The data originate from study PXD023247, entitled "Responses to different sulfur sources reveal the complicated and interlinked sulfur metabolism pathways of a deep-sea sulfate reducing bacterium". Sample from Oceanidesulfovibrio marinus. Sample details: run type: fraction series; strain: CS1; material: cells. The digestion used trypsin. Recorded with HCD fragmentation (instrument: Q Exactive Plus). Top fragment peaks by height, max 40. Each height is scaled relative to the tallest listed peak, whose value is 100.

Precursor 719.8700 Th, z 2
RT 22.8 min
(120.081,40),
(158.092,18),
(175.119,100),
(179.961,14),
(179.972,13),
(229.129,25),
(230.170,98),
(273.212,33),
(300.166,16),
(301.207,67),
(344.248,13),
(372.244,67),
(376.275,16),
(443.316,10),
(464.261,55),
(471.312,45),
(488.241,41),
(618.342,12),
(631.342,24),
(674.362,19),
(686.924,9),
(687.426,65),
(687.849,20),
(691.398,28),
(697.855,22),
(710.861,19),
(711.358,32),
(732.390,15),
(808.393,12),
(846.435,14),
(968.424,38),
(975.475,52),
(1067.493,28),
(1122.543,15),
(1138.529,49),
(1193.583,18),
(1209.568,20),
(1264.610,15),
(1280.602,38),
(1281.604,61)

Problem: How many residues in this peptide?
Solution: Its length is 11 residues.

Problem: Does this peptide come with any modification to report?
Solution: Yes: a TMT 6/10/11-plex tag on the N-terminus and carbamidomethylation on C4.

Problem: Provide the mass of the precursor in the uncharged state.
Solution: Applying (m/z − 1.00728) × 2 yields 1437.725 Da.

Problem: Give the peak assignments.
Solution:
ion	m/z
y1 +R	175.119
y4 +FAA	464.261
y7 +TNE	808.393
y8 +C(cam)	968.424
y9 +V	1067.493
y10 +A	1138.529
b1 +(tmt)-A	301.207
b2 +A	372.244
b3 +V	471.312
b4 +C(cam)	631.342
b5 +T	732.390
b6 +N	846.435
b7 +E	975.475
b8 +F	1122.543
b9 +A	1193.583
b10 +A	1264.610
y1-NH3	158.092
y2-NH3	229.129
y3-NH3	300.166
a1	273.212
a2	344.248
a3	443.316
prec-H2O 2+	710.861
prec-NH3 2+	711.358
imm. F	120.081
whole tag	230.170

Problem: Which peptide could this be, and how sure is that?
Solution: (tmt)-AAVC(cam)TNEFAAR (prob. 99%)